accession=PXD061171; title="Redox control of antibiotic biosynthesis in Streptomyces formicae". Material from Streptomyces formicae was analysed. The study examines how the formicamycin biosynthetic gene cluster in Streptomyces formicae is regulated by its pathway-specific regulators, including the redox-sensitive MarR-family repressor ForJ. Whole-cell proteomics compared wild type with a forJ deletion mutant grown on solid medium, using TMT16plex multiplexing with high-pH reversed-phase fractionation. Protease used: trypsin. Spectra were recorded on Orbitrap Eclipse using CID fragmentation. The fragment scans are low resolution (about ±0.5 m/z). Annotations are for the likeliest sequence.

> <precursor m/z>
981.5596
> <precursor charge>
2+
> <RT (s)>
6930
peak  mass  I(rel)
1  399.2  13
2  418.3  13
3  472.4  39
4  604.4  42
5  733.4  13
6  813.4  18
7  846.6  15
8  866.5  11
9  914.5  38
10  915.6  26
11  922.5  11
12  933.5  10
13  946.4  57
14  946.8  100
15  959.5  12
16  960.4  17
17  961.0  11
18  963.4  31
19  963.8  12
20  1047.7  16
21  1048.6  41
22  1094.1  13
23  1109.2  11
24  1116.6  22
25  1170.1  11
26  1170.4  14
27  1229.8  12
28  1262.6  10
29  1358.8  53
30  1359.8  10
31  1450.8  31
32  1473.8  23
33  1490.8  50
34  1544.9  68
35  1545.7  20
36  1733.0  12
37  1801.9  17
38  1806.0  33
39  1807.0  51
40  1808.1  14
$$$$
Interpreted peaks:
472.4 → y4
914.5 → y8
1116.6 → y10
1229.8 → y11
1358.8 → y12
1473.8 → y13
1544.9 → y14
418.3 → b1
604.4 → b3
733.4 → b4
846.6 → b5
933.5 → b6
1048.6 → b7
1262.6 → b9
1490.8 → b11
915.6 → y8 isotope
1359.8 → y12 isotope
1545.7 → y14 isotope
Shortlist: {"(+304.21)-IADQ(+0.98)ISDTILDALLR": 0.99}
Modifications: a TMTpro tag on the N-terminus and deamidation on Q4; Calculated monoisotopic mass: 1961.1006 Da; Share of listed intensity explained: 49%; Bond coverage: 9 of 14; Protein match: S-adenosylmethionine synthase (metK, A0A291Q450); Measured neutral mass: 1961.105 Da; Residues whose order the peaks leave open: T8-I9, L10-D11, A12-R15